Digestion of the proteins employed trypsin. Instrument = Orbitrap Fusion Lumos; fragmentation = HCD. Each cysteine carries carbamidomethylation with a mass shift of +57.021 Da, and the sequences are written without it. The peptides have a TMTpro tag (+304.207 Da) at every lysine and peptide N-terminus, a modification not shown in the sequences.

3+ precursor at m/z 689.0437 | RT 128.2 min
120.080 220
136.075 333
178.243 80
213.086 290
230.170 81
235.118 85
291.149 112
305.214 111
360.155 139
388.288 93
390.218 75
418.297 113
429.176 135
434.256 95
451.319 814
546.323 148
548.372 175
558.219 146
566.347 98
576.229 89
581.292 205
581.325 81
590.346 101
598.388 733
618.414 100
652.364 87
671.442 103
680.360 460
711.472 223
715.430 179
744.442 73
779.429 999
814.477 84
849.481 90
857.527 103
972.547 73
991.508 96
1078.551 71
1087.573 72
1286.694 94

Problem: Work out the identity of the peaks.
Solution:
y1 451.319
y2 598.388
y3 711.472
y8 1286.694
b1 434.256
b2 581.292
b3 680.360
b4 779.429
b6 991.508
b4-64 715.430
a3 652.364
internal PD 213.086
internal PDF 360.155
internal PDFSE 576.229
imm F 120.080
intact tag 305.214

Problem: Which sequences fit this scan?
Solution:
1. EM(+15.99)VVPDFSELFK (confident, 99%)

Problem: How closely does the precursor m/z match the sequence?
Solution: Referenced to the computed m/z of 689.0439, the error is -0.3 ppm.